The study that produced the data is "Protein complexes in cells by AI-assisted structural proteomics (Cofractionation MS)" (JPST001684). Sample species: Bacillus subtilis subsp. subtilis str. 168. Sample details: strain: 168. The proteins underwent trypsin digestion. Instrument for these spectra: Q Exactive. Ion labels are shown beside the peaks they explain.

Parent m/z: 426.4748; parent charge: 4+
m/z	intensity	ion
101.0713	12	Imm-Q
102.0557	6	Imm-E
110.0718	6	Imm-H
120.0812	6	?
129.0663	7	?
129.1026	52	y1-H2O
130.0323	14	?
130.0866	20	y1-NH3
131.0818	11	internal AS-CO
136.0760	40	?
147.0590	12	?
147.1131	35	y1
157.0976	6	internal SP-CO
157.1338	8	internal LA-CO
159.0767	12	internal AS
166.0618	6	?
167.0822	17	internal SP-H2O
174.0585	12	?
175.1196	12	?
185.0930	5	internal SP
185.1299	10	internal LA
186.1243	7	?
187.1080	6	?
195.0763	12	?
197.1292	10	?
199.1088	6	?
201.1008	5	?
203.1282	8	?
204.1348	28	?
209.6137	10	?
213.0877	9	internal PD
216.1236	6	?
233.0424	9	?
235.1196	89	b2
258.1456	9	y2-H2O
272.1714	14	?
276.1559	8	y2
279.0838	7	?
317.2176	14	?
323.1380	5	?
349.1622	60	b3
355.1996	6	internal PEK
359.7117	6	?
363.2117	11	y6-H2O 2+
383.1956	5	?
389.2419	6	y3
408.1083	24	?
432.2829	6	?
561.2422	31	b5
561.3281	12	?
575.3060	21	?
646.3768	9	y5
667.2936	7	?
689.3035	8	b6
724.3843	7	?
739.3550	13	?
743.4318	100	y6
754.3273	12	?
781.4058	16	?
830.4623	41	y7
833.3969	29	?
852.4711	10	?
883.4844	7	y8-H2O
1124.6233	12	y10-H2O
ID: PHNPDQLASPEKLEK
Confidence: secure
Mods: none; Precursor error: +0.9 ppm; Intensity explained: 59%; Bond coverage: 10 of 14; Cleavage: one end was not made by the enzyme